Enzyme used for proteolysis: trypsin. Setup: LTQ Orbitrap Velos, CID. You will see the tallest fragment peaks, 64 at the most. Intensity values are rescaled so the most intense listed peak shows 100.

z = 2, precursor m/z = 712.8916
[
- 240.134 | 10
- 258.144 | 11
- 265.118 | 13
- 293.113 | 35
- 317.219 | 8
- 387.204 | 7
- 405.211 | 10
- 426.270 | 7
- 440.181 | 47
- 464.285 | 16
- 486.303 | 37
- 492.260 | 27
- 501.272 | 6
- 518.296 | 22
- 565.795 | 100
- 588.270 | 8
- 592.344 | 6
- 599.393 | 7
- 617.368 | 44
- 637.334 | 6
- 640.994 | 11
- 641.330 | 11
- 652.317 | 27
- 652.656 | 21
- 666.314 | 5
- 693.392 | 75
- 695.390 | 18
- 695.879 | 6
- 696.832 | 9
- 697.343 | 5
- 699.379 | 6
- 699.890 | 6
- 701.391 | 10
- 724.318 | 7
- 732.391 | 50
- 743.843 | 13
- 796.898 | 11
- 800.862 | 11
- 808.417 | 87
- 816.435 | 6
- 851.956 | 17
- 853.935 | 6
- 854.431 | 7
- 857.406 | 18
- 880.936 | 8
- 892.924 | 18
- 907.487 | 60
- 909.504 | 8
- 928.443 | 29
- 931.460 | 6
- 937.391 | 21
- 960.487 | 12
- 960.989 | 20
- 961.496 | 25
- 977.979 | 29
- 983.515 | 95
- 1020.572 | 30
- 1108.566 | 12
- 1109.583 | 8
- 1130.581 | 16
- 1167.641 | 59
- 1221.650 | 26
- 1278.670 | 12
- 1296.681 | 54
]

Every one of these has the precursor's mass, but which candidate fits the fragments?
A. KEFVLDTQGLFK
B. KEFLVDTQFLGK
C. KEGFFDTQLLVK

Candidate B.

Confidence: 0.99
Annotation: 240.134 = b2-H2O+ | 258.144 = b2+ | 317.219 = y3+ | 387.204 = b3-H2O+ | 405.211 = b3+ | 464.285 = y4+ | 501.272 = b4-NH3+ | 518.296 = b4+ | 592.344 = y5+ | 617.368 = b5+ | 693.392 = y6+ | 732.391 = b6+ | 808.417 = y7+ | 907.487 = y8+ | 961.496 = b8+ | 1020.572 = y9+ | 1108.566 = b9+ | 1167.641 = y10+ | 1221.650 = b10+ | 1278.670 = b11+ | 1296.681 = y11+